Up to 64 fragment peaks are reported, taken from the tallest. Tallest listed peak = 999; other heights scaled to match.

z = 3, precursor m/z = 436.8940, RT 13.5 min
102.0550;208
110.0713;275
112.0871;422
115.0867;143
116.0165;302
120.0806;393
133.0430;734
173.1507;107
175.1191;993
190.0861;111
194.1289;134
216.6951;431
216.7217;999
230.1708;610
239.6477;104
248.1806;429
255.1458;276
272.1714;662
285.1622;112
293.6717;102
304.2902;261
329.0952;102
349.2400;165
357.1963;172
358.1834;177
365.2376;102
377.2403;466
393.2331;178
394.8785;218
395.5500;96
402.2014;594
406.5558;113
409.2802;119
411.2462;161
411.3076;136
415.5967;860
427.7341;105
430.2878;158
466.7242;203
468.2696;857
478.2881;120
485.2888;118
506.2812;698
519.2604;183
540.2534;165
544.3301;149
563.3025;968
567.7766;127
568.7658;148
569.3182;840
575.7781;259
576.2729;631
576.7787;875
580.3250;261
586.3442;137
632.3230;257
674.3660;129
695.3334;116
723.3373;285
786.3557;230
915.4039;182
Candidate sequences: {"(+229.16)-FEGC(+57.02)TGRPR": "almost certain, 99%"}
Modified residues: a TMT 6/10/11-plex tag on the N-terminus and carbamidomethylation on C4; Calculated monoisotopic mass: 1307.6607 Da; Precursor error: -0.4 ppm; Share of listed intensity explained: 55%; Bond coverage: 7 of 8; Organism: Rattus norvegicus; Observed mass: 1307.660 Da
Fragment assignments: 175.1191: y1; 563.3025: b3; 468.2696: y4-NH3; 569.3182: y5-NH3; 133.0430: imm. C(cam); 506.2812: b2; 272.1714: y2; 230.1708: whole tag; 402.2014: y7²⁺; 377.2403: b1; 112.0871: imm. R-NH3; 120.0806: imm. F; 723.3373: b4; 255.1458: y2-NH3; 786.3557: y7-NH3; 102.0550: imm. E; 466.7242: y8²⁺; 519.2604: b7²⁺; 915.4039: y8-NH3; 349.2400: a1; 411.2462: y3-NH3; 586.3442: y5; 567.7766: b8²⁺; 478.2881: a2; 485.2888: y4; 285.1622: y5-NH3²⁺; 293.6717: y5²⁺

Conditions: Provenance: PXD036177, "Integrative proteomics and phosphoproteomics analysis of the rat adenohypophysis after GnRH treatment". Taxon: Rattus norvegicus. Digestion enzyme: trypsin. The peptide ions were fragmented by HCD; the mass spectrometer was Q Exactive HF.